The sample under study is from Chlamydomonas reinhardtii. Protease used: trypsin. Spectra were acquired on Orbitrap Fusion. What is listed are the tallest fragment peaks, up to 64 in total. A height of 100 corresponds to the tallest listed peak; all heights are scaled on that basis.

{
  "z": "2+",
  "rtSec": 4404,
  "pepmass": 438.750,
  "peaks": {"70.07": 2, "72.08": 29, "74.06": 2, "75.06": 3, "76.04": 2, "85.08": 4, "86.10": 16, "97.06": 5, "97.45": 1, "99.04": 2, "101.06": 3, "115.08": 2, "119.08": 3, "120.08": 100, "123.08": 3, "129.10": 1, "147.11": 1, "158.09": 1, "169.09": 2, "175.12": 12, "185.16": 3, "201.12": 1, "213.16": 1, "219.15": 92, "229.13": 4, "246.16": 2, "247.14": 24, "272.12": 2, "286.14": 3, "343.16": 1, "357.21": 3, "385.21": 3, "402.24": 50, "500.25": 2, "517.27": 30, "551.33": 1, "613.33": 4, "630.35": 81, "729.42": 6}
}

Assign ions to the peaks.
y1 +R (175.12) | y2 +A (246.16) | y4 +GV (402.24) | y5 +D (517.27) | y6 +L (630.35) | y7 +V (729.42) | b2 +FV (247.14) | y1-NH3 (158.09) | y4-NH3 (385.21) | y5-NH3 (500.25) | b2-H2O (229.13) | b6-H2O (613.33) | a2 (219.15) | internal VL-CO (185.16) | internal VL (213.16) | internal DGV (272.12) | internal LDG (286.14) | internal DGVA (343.16) | imm. V (72.08) | imm. L/I (86.10) | imm. F (120.08)

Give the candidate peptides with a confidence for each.
FVLDGVAR
Posterior probability: 0.99

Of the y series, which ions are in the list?
y1, y2, y4, y5, y6 and y7.